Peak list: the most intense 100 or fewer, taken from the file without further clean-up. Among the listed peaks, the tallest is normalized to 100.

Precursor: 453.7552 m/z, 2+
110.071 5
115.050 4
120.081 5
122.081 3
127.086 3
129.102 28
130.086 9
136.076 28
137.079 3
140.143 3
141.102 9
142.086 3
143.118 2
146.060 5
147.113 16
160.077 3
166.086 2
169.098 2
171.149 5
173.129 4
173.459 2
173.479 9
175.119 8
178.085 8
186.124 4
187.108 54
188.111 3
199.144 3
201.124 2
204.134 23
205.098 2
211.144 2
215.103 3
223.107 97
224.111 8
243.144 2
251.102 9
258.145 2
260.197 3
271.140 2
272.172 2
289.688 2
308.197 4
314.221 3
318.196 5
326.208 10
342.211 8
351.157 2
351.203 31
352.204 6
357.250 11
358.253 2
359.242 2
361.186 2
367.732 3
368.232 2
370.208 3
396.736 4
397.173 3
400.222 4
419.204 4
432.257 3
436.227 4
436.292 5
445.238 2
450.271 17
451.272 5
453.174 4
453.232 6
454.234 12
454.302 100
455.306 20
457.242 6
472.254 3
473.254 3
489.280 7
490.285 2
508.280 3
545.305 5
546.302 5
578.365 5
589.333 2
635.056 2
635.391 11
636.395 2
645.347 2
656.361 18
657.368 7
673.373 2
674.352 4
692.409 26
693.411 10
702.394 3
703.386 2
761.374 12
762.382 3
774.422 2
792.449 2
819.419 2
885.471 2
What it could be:
1) DVK(+114.04)VFGK (confidence 0.99)
Intensity explained: 32%; Cleavages seen: 5 of 6; Protein match: Carbamoyl-phosphate synthase [ammonia], mitochondrial (Cps1, Q8C196); Residues: 208-214; Order not fixed by the main ion series: D1-V2
Peak labels:
120.081	imm F
129.102	y1-18
130.086	y1-17
147.113	y1
186.124	y2-18
187.108	a2
188.111	a2 M+1
204.134	y2
215.103	b2
351.203	y3
352.204	y3 M+1
432.257	y4-18
445.238	prec-17^2+
450.271	y4
451.272	y4 M+1
457.242	b3
489.280	int. K(+114.04)VF
490.285	int. K(+114.04)VF M+1
546.302	int. K(+114.04)VFG
692.409	y5
693.411	y5 M+1

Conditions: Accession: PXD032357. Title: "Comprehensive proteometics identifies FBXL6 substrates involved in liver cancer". The sample was taken from Mus musculus. Recorded for this sample: material: liver tissue; health: tumour-adjacent tissue. Proteolytic enzyme: trypsin. Which instrument and fragmentation? Orbitrap Fusion and HCD.